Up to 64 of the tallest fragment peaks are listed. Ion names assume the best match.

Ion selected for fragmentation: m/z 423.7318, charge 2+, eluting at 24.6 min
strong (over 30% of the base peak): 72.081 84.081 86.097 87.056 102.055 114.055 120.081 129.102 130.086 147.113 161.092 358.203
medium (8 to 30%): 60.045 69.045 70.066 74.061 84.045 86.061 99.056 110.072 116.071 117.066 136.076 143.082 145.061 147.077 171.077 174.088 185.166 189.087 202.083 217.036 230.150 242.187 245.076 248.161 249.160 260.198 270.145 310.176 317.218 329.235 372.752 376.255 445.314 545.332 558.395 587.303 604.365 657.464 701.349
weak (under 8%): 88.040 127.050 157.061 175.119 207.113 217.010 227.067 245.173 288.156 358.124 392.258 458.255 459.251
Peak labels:
| m/z | ion |
|---|---|
| 147.113 | y1 +K |
| 248.161 | y2 +T |
| 376.255 | y3 +K |
| 245.173 | y4^2+ +I |
| 604.365 | y5 +D |
| 114.055 | b1 +(ac)-A |
| 358.124 | b3 +ED |
| 129.102 | y1-H2O |
| 130.086 | y1-NH3 |
| 230.150 | y2-H2O |
| 358.203 | y6-H2O^2+ |
| 86.061 | a1 |
| 74.061 | immonium T |
| 84.045 | immonium E-H2O |
| 84.081 | immonium K-NH3 |
| 86.097 | immonium L/I |
| 88.040 | immonium D |
| 102.055 | immonium E |
Possible peptides:
1) (ac)-AEDIKTK, probability 99%
Calculated mass: 845.4494 Da
Mass error: -0.5 ppm
Intensity explained: 47%
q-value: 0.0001
Taxon: Mus musculus
Observed mass: 845.449 Da
Order not fixed by the main ion series: none

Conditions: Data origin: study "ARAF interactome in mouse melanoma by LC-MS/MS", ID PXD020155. The origin of the sample is Mus musculus. NP40 lysis; anti-ARAF immunoprecipitation with protein-A magnetic beads; on-bead trypsin/LysC digestion; C18 StageTip desalting; nanoLC on a 50 cm C18 column; Q Exactive HF-X, data-dependent top-20 HCD, label-free. Recorded for this sample: strain: NRAS-mutated mouse melanoma cells; material: cultured melanoma cells; medium: HAM F-12 with 10% fetal bovine serum; extract: anti-ARAF immunoprecipitation, on-bead tryptic digest. Digestion was done with trypsin. Acquisition: HCD on Q Exactive HF-X.